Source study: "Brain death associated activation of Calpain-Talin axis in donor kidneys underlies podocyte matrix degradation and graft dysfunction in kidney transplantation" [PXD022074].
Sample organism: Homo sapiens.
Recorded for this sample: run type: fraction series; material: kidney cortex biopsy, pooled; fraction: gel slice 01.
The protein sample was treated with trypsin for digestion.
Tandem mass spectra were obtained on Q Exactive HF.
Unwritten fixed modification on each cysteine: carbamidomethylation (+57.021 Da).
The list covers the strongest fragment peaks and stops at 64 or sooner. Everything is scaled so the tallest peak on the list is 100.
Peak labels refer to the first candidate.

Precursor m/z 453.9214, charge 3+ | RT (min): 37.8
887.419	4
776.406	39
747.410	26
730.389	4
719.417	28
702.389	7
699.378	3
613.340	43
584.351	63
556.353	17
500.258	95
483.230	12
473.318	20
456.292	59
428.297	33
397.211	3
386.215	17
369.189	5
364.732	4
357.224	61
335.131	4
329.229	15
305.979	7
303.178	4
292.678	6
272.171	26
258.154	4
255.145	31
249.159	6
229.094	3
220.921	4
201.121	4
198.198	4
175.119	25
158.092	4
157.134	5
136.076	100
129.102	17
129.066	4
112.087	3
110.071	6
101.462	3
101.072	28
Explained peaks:
y(1) +R	175.119
y(2) +P	272.171
y(3) +N	386.215
y(4) +N	500.258
y(5) +L	613.340
y(6) +Y	776.406
b(2) +RT	258.154
b(3) +V	357.224
b(4) +V	456.292
b(5) +Q	584.351
b(5)²⁺	292.678
b(6) +Y	747.410
y(1)-NH3	158.092
y(2)-NH3	255.145
y(3)-NH3	369.189
y(4)-NH3	483.230
b(6)-NH3	730.389
a(3)	329.229
a(4)	428.297
a(5)	556.353
a(6)	719.417
internal-NN	229.094
immonium Q	101.072
immonium R-NH3	112.087
immonium Y	136.076
Putative peptide: RTVVQYLNNPR
ID confidence: almost certain, 99%
PTMs: none
Error: +0.4 ppm
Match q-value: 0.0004
Residues whose order the peaks leave open: R1-T2